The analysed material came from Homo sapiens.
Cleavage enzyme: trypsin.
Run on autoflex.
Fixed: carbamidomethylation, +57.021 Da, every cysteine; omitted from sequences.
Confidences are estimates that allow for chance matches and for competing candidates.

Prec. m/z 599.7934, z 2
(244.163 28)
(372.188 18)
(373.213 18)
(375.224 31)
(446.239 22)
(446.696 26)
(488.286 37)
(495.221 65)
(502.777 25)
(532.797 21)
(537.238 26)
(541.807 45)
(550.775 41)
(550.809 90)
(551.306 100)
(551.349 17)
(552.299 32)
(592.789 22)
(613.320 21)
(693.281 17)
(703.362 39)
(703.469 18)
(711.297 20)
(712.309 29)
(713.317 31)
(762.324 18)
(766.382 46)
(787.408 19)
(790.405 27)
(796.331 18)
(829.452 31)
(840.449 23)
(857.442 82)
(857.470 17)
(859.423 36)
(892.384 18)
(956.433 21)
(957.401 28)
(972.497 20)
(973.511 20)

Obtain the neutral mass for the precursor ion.
1197.572 Da, from (m/z − 1.00728) × 2.

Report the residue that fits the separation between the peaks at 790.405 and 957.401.
The two peaks differ by 166.996; this matches serine (S) with phosphorylation, residue mass 166.998.

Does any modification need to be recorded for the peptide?
Yes, the following: phosphorylation on S3.

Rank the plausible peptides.
KIS[Phospho]SGSAPFPK
Match probability: 90%
Not ruled out: KISS[Phospho]GSAPFPK (5%)

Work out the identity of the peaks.
- 551.306: precursor-H3PO4(2+) isotope
- 550.809: precursor-H3PO4(2+)
- 857.442: b9-H3PO4
- 703.362: y7
- 488.286: y4
- 859.423: y9-H3PO4
- 244.163: y2
- 957.401: y9
- 790.405: y8
- 613.320: b7-H3PO4
- 972.497: y10-H3PO4
- 711.297: b7
- 693.281: b7-H2O